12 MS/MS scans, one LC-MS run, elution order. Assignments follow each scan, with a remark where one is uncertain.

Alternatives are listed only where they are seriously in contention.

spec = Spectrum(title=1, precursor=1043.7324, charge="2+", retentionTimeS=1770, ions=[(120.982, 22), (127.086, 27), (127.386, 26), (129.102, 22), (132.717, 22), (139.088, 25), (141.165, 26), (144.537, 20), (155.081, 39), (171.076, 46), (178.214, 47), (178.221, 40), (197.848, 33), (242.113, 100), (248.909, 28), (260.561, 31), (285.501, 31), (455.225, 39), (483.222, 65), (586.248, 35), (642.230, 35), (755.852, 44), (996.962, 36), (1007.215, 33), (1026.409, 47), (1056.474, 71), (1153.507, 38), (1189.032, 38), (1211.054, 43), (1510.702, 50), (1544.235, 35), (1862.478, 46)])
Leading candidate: no reliable match
Measured neutral mass: 2085.450 Da

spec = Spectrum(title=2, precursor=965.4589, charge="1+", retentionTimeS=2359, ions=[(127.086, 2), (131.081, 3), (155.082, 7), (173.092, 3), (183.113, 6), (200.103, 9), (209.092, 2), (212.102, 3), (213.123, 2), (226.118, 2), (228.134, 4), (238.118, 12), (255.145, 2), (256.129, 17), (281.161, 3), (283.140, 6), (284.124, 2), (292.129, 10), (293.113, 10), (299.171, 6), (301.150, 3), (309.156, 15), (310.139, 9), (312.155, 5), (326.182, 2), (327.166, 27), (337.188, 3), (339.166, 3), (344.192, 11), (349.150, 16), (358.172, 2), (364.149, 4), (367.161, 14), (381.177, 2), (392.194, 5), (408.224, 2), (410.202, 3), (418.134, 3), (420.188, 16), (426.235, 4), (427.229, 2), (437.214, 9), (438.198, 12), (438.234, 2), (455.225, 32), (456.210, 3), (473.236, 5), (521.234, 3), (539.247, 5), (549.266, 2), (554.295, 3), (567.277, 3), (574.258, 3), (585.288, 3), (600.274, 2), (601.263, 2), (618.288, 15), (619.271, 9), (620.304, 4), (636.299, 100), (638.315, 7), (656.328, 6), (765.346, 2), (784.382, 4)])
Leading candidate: NIAELDQY
Estimated confidence: good, 85%
Intensity explained: 10% | Measured neutral mass: 964.452 Da
Fragment ions: 228.134 -> b2, 292.129 -> y2-H2O, 299.171 -> b3, 310.139 -> y2, 410.202 -> b4-H2O, 638.315 -> b6-H2O, 656.328 -> b6, 784.382 -> b7

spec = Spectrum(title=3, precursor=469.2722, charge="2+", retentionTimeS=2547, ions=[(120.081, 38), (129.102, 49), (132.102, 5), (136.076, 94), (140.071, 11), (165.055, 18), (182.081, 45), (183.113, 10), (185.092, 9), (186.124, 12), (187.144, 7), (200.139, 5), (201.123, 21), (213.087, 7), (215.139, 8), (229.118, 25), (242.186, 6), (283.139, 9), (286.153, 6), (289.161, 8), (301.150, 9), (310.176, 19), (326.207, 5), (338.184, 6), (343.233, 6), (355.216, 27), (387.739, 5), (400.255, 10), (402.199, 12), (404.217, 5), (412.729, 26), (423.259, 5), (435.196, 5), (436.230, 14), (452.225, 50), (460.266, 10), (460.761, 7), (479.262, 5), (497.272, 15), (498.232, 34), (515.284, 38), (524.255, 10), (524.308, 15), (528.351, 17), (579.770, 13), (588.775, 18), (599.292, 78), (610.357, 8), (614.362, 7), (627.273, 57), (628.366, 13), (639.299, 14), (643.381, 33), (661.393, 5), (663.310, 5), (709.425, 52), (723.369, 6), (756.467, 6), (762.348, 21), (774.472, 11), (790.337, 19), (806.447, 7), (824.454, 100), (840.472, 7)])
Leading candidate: IDGKTLKY
Estimated confidence: good, 95%
Intensity explained: 49% | Protein: Phospholipid-transporting ATPase IA (ATP8A1, Q9Y2Q0) | Measured neutral mass: 936.530 Da
Fragment ions: 136.076 -> immonium Y, 182.081 -> y1, 186.124 -> int GK, 187.144 -> int TL-CO, 201.123 -> a2, 215.139 -> int TL, 229.118 -> b2, 242.186 -> int LK, 301.150 -> int DGK, 310.176 -> y2, 343.233 -> int KTL, 355.216 -> y6++, 400.255 -> int GKTL, 402.199 -> int DGKT, 404.217 -> y7-NH3++, 412.729 -> y7++, 423.259 -> y3, 460.266 -> precursor-H2O++, 460.761 -> precursor-NH3++, 497.272 -> b5-H2O, 515.284 -> b5, 524.308 -> y4, 610.357 -> b6-H2O, 628.366 -> b6, 709.425 -> y6, 756.467 -> b7, 806.447 -> y7-H2O, 824.454 -> y7

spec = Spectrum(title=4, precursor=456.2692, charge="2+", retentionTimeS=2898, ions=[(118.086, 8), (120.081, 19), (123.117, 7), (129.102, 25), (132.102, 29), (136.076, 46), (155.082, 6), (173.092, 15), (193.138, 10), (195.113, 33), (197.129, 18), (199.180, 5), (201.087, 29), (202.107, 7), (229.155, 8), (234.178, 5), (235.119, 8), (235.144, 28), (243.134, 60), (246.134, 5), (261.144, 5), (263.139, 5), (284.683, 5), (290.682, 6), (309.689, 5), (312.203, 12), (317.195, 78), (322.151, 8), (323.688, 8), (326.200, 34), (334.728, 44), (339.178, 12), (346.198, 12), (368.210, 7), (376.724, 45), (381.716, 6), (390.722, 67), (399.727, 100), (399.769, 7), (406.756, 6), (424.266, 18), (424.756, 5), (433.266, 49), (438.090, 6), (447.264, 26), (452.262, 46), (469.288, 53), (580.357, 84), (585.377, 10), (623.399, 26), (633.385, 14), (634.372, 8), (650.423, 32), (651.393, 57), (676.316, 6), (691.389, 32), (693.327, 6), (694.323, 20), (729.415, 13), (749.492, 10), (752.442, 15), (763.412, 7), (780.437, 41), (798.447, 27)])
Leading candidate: [-17.0265]-QARLKAEL
Estimated confidence: good, 90%
Intensity explained: 48% | Protein: 28S rRNA (cytosine-C(5))-methyltransferase (NSUN5, Q96P11) | Measured neutral mass: 910.524 Da
Fragment ions: 132.102 -> y1, 155.082 -> a2, 173.092 -> int AE-CO, 201.087 -> int AE, 243.134 -> y2-H2O, 261.144 -> y2, 290.682 -> b5++, 317.195 -> b6-H2O++, 322.151 -> b3-NH3, 326.200 -> b6++, 339.178 -> b3, 381.716 -> b7-H2O++, 390.722 -> b7++, 424.266 -> a4, 447.264 -> precursor-H2O++, 452.262 -> b4, 580.357 -> b5, 623.399 -> a6, 633.385 -> b6-H2O, 634.372 -> b6-NH3, 651.393 -> b6, 752.442 -> a7, 763.412 -> b7-NH3, 780.437 -> b7

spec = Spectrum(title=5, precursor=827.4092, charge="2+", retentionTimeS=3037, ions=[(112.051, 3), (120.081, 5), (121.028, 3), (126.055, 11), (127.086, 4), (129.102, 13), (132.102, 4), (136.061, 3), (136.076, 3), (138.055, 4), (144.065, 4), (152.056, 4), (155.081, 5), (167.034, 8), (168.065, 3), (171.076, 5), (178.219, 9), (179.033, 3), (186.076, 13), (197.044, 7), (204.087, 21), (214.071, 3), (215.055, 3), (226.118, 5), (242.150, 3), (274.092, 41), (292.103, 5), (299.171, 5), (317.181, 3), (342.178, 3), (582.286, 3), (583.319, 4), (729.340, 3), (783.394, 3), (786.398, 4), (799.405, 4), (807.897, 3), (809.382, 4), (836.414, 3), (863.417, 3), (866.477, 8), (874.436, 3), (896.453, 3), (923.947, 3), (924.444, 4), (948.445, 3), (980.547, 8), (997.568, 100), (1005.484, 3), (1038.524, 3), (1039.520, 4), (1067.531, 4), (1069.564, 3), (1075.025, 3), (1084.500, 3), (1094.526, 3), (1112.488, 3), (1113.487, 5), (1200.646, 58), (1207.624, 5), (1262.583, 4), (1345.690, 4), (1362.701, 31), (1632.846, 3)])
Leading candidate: not identified
Measured neutral mass: 1652.804 Da

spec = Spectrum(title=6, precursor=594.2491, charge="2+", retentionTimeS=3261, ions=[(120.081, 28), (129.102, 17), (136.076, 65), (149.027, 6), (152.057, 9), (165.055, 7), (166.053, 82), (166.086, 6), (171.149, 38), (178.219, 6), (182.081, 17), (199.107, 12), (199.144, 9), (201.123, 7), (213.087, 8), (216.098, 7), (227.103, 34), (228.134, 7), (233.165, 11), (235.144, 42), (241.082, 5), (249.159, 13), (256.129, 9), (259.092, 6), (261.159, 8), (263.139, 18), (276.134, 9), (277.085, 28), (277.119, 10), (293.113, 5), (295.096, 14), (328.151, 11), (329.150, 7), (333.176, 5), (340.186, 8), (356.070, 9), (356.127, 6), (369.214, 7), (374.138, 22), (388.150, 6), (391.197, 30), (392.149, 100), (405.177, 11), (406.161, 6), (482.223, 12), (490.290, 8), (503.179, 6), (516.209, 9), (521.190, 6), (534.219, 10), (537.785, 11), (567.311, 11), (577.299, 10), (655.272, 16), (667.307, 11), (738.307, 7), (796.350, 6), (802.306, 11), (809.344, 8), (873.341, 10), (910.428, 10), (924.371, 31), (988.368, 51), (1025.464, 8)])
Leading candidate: YVQFEEPEM[+15.9949]
Estimated confidence: good, 95%
Intensity explained: 57% | Protein: G-rich sequence factor 1 (GRSF1, Q12849) | Measured neutral mass: 1186.484 Da
Fragment ions: 120.081 -> immonium F, 136.076 -> immonium Y, 166.053 -> y1, 199.107 -> int EP-CO, 227.103 -> int EP, 228.134 -> int VQ, 235.144 -> a2, 241.082 -> int EE-H2O, 259.092 -> int EE, 263.139 -> b2, 276.134 -> int QF, 277.085 -> y2-H2O, 277.119 -> int FE, 295.096 -> y2, 328.151 -> y3-CH4SO, 374.138 -> y3-H2O, 388.150 -> int FEE-H2O, 391.197 -> b3, 392.149 -> y3, 405.177 -> int QFE, 406.161 -> int FEE, 503.179 -> y4-H2O, 521.190 -> y4, 534.219 -> int QFEE, 667.307 -> b5, 796.350 -> b6

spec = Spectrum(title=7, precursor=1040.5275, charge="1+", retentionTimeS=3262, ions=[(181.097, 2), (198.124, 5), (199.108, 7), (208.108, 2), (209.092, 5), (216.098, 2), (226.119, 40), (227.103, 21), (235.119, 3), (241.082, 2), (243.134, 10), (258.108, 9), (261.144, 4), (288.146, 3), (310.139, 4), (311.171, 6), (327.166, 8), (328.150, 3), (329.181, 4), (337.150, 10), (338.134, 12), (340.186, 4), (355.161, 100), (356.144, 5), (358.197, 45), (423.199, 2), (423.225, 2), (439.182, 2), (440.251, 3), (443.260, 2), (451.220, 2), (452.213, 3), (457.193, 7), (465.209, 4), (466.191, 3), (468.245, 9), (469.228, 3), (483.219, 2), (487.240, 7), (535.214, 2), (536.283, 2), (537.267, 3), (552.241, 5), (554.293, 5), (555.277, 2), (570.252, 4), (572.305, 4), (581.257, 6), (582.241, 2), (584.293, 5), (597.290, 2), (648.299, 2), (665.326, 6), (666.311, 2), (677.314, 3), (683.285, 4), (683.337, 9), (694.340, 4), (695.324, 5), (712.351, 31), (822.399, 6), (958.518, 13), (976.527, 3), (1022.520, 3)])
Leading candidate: ISQPQEPEL
Estimated confidence: good, 95%
Intensity explained: 59% | Protein: Serine/threonine-protein kinase Sgk1 (SGK1, O00141) | Measured neutral mass: 1039.520 Da
Fragment ions: 243.134 -> y2-H2O, 261.144 -> y2, 329.181 -> b3, 337.150 -> int PQE-H2O, 338.134 -> int EPE-H2O, 340.186 -> y3-H2O, 355.161 -> int PQE, 356.144 -> int EPE, 358.197 -> y3, 452.213 -> int PQEP, 469.228 -> y4-H2O, 483.219 -> int QPQE, 487.240 -> y4, 536.283 -> b5-H2O, 537.267 -> b5-NH3, 554.293 -> b5, 581.257 -> int PQEPE, 597.290 -> y5-H2O, 665.326 -> b6-H2O, 666.311 -> b6-NH3, 683.337 -> b6, 694.340 -> y6-H2O, 695.324 -> y6-NH3, 712.351 -> y6, 822.399 -> y7-H2O, 1022.520 -> precursor-H2O

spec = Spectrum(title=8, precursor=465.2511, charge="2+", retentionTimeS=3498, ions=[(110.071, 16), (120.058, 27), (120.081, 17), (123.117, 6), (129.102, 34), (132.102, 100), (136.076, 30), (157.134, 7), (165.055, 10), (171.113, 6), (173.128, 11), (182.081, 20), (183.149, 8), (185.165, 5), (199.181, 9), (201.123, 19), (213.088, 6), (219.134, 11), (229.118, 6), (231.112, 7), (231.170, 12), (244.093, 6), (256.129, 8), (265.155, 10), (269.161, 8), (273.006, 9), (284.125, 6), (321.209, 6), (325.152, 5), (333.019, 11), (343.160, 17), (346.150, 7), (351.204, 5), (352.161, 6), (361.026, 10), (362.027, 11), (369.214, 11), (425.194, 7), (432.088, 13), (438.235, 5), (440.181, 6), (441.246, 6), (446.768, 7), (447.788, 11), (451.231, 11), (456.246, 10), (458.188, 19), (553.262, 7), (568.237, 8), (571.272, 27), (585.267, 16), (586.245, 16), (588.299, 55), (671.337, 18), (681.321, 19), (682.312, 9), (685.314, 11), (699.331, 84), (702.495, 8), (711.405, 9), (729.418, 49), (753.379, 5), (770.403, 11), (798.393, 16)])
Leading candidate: LPSASDQVL
Estimated confidence: good, 90%
Intensity explained: 41% | Protein: Calmin (CLMN, Q96JQ2) | Measured neutral mass: 928.488 Da
Fragment ions: 132.102 -> y1, 183.149 -> a2, 231.170 -> y2, 256.129 -> int PSA, 343.160 -> int DQV, 351.204 -> b4-H2O, 369.214 -> b4, 438.235 -> b5-H2O, 456.246 -> b5, 458.188 -> int PSASD, 553.262 -> b6-H2O, 571.272 -> b6, 586.245 -> int PSASDQ, 671.337 -> a7, 681.321 -> b7-H2O, 699.331 -> b7, 770.403 -> a8, 798.393 -> b8

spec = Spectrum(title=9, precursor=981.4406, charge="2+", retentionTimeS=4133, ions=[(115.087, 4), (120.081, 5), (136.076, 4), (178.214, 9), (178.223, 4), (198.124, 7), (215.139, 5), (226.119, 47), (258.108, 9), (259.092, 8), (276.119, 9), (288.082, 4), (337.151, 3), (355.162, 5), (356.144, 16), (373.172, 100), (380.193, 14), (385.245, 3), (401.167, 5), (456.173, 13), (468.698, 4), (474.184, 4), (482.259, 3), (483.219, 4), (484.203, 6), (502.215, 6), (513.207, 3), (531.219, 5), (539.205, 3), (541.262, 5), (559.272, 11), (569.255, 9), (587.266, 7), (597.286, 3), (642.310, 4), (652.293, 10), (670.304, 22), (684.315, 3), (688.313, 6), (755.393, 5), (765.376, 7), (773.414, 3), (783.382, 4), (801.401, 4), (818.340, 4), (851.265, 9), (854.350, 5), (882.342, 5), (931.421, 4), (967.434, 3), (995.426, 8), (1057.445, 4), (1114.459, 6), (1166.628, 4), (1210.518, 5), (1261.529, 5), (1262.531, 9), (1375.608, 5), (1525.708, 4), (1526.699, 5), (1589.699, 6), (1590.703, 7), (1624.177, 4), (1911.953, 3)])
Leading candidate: none found
Measured neutral mass: 1960.867 Da

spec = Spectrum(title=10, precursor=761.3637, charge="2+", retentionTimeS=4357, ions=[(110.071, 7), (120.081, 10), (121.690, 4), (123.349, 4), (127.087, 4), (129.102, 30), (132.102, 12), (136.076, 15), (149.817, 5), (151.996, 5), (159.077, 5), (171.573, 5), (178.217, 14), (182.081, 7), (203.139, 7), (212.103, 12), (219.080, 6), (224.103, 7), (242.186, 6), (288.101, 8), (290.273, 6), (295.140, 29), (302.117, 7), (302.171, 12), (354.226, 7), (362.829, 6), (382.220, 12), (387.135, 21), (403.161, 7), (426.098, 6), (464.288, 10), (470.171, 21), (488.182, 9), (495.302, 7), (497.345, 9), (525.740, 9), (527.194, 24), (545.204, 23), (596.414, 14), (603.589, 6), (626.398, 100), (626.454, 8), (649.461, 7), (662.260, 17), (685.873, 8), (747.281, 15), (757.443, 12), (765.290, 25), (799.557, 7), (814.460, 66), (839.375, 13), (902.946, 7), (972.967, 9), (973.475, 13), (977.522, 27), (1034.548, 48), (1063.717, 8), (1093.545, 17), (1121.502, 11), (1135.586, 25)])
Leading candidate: unassigned
Measured neutral mass: 1520.713 Da

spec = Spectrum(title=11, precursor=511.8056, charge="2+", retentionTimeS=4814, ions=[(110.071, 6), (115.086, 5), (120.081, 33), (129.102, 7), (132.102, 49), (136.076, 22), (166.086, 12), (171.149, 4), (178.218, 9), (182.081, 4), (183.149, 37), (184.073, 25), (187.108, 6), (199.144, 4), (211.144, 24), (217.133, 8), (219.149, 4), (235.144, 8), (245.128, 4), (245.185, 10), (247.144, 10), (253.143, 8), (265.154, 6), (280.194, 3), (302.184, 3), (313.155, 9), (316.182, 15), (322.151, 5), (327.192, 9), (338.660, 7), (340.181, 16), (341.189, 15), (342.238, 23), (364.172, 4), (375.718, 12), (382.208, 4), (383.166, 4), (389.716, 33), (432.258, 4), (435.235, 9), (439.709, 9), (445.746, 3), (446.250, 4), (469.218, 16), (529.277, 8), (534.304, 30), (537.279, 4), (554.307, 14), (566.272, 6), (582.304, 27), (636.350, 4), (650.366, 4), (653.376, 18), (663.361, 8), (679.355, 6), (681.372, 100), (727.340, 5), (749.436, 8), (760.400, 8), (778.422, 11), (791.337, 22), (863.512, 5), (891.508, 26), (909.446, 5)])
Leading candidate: FPSHIVPIL
Estimated confidence: good, 95%
Intensity explained: 61% | Protein: WD repeat-containing protein 19 (WDR19, Q8NEZ3) | Measured neutral mass: 1021.597 Da
Fragment ions: 110.071 -> immonium H, 120.081 -> immonium F, 132.102 -> y1, 183.149 -> int PI-CO, 211.144 -> int PI, 217.133 -> a2, 245.128 -> b2, 245.185 -> y2, 322.151 -> int PSH, 341.189 -> b6++, 342.238 -> y3, 389.716 -> b7++, 435.235 -> int PSHI, 469.218 -> b4, 534.304 -> int PSHIV, 554.307 -> a5, 582.304 -> b5, 653.376 -> a6, 663.361 -> b6-H2O, 681.372 -> b6, 778.422 -> b7, 863.512 -> a8, 891.508 -> b8

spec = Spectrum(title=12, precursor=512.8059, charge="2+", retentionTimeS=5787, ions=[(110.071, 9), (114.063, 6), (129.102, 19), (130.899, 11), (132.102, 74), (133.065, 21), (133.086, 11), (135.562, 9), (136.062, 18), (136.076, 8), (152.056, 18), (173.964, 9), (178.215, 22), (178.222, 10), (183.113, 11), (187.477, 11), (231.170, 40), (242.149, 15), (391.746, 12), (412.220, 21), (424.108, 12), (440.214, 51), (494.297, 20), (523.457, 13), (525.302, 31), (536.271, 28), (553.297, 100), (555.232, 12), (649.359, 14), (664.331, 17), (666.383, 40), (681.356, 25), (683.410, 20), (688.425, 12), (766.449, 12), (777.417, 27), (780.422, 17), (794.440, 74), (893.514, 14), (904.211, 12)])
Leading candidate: LPDNILQVL
Estimated confidence: good, 95%
Intensity explained: 63% | Protein: Neurobeachin-like protein 1 (NBEAL1, Q6ZS30) | Measured neutral mass: 1023.597 Da
Fragment ions: 132.102 -> y1, 231.170 -> y2, 242.149 -> int LQ, 412.220 -> a4, 440.214 -> b4, 525.302 -> a5, 536.271 -> b5-NH3, 553.297 -> b5, 649.359 -> b6-NH3, 666.383 -> b6, 681.356 -> int PDNILQ, 766.449 -> a7, 777.417 -> b7-NH3, 794.440 -> b7, 893.514 -> b8

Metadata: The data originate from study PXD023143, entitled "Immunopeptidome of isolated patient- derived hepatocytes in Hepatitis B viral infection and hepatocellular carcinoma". Derived from Homo sapiens. The sample: extract: HLA-I bound peptides (immunoprecipitation). No protease was added before measurement. Instrument used: Orbitrap Fusion Lumos. Fragmentation used: HCD.